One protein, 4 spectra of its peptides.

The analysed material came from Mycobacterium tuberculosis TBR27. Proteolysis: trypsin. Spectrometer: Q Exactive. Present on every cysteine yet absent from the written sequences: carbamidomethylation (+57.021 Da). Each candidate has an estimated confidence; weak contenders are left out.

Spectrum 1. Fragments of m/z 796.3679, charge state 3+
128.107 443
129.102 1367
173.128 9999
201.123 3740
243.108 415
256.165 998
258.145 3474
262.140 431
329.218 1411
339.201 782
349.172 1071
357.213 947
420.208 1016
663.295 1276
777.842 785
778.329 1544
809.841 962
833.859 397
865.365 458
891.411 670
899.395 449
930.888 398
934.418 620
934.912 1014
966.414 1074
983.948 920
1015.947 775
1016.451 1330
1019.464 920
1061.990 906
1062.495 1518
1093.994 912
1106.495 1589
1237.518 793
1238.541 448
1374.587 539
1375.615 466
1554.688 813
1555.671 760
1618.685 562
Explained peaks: a(2) 173.128, b(2) 201.123, b(3) 258.145, y(11) 1106.495, y(7) 778.329, y(21)-CH4SO++ M+1 1062.495, a(4) 329.218, y(1)-H2O 129.102, y(19)++ M+1 1016.451, y(6) 663.295, y(18)++ 966.414, y(3) 349.172, y(4) 420.208, y(18)-CH4SO++ M+1 934.912, VGV internal 256.165, y(15)++ 809.841, b(4) 357.213, y(19)-CH4SO++ 983.948, y(10) 1019.464, y(21)++ 1093.994, y(21)-CH4SO++ 1061.990, y(15)-CH4SO 1554.688, y(15)-CH4SO++ 777.842, b(4)-H2O 339.201, y(19)++ 1015.947, y(15)-CH4SO M+1 1555.671, y(8) 891.411, y(18)-CH4SO++ 934.418, y(15) 1618.685, y(13) 1374.587, y(16)-NH3++ 865.365, y(2) 262.140, NQ internal 243.108, y(17)++ 930.888
Putative peptide: TVGVVANQPM[Oxidation]HMSGAIDNEASDK
Confidence: 90%
Close rivals: TVGVVANQPMHM[Oxidation]SGAIDNEASDK (confidence 5%)
Too few site-determining ions to place the modification firmly.

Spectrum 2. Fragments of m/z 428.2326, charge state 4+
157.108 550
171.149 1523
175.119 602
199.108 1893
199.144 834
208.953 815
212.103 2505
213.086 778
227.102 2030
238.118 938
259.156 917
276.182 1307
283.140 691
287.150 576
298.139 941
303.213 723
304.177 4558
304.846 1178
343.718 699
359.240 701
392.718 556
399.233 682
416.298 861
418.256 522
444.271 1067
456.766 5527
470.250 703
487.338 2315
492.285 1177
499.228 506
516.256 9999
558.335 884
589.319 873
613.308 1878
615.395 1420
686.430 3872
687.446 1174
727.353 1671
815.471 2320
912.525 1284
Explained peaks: b(4) 516.256, y(8)++ 456.766, b(2) 304.177, y(6) 686.430, PN internal 212.103, y(7) 815.471, y(4) 487.338, PE internal 227.102, PE-CO internal 199.108, b(5) 613.308, b(6) 727.353, y(5) 615.395, a(2) 276.182, y(8) 912.525, y(8)+++ 304.846, y(9)++ 492.285, APE internal 298.139, y(11)-NH3++ 589.319, y(3) 416.298, PD internal 213.086, y(2) 303.213, y(6)++ 343.718, PNA internal 283.140, y(7)-H2O++ 399.233, b(2)-NH3 287.150, b(4)-NH3 499.228
Putative peptide: RFPDPNAPEAQAIRK
Confidence: 99%

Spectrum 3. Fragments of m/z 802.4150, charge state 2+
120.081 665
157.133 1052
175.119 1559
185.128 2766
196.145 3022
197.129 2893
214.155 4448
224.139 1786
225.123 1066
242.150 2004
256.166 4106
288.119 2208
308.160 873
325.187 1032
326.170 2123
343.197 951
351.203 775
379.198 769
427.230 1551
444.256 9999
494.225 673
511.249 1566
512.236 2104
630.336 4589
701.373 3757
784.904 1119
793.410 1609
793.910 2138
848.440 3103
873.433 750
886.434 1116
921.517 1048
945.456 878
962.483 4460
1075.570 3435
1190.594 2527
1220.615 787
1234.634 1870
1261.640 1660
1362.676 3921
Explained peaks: y(4) 444.256, y(5) 630.336, y(8) 962.483, a(2) 214.155, y(12) 1362.676, y(6) 701.373, y(9) 1075.570, y(7) 848.440, y(10) 1190.594, TAD internal 288.119, p-H2O++ M+1 793.910, b(3)-NH3 326.170, b(5)-NH3 512.236, b(2) 242.150, b(2)-H2O 224.139, y(11) 1261.640, p-H2O++ 793.410, b(5)-H2O 511.249, y(1) 175.119, y(4)-NH3 427.230, b(8)-NH3 886.434, b(2)-NH3 225.123, b(3)-H2O 325.187, b(3) 343.197, y(8)-NH3 945.456, imm(F) 120.081
Putative peptide: QLTADLNFAWPTAR
Confidence: 99%

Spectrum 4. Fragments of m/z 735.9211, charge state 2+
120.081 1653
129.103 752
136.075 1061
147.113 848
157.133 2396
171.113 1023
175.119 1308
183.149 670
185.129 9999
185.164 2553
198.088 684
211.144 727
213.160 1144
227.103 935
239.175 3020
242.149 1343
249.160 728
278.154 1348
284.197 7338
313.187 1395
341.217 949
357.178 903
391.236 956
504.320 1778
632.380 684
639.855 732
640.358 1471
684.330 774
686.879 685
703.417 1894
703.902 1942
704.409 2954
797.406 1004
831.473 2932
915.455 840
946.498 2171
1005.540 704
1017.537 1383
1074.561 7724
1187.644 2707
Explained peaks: b(2) 185.129, y(11) 1074.561, b(3) 284.197, y(8) 831.473, y(12) 1187.644, VI-CO internal 185.164, a(2) 157.133, y(9) 946.498, y(6) 703.417, y(4) 504.320, AQL internal 313.187, y(10) 1017.537, y(2) 278.154, QL internal 242.149, VI internal 213.160, AV internal 171.113, y(3) 391.236, AVIG internal 341.217, IGAD internal 357.178, y(1) 147.113, y(1)-H2O 129.103, y(5) 632.380
Putative peptide: IAVIGADGAAQLLMK
Confidence: 99%

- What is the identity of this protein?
  Biotin-dependent long chain acyl-coenzyme A carboxylase beta4 subunit (accD4, O53578).

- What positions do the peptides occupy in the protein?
  TVGVVANQPMHMSGAIDNEASDK (324-346), QLTADLNFAWPTAR (419-432), IAVIGADGAAQLLMK (433-447), RFPDPNAPEAQAIRK (448-462).

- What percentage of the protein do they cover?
  Sequence coverage: 67/522 residues, 13%.